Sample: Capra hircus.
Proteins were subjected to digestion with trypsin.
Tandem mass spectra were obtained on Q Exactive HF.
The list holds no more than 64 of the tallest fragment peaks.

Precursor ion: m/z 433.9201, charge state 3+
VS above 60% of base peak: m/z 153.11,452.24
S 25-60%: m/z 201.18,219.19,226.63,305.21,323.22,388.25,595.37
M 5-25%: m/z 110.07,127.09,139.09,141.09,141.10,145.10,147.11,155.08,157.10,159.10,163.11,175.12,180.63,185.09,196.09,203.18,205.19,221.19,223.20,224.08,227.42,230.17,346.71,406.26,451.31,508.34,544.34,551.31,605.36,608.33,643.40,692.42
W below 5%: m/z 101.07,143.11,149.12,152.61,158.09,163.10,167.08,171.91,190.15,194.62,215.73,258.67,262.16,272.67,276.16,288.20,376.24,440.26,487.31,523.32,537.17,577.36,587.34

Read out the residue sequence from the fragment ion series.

Neutral mass 1298.738 Da (precursor m/z 433.9201, 3+).

y-ion ladder, read starting at the C-terminus, from H2O plus a proton (19.018):
y1 451.31: +432.29 = K(+304.21)
y2 508.34: +57.03 = G
y3 595.37: +87.03 = S
y4 692.42: +97.05 = P
Difference between MH+ and the last y ion: 607.33 = a mass that would fit M(+15.99) + R, after taking off the terminal +304.21

Series: b; read from: N-terminus; start: a proton (1.007):
b1 452.24: +451.23 = M(+15.99) with the terminal +304.21
b2 551.31: +99.07 = V
b3 608.33: +57.02 = G

The peptide matched here is [iTRAQ8plex]-M[Oxidation]VGPSGK[iTRAQ8plex]; its mass is calculated as 1298.748 Da.

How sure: firm, 99%
Peaks accounted for:
305.21 → intact tag
346.71 → y4^2
451.31 → y1
452.24 → b1
508.34 → y2
523.32 → a2
544.34 → b3-CH4SO
551.31 → b2
577.36 → y3-H2O
595.37 → y3
608.33 → b3
692.42 → y4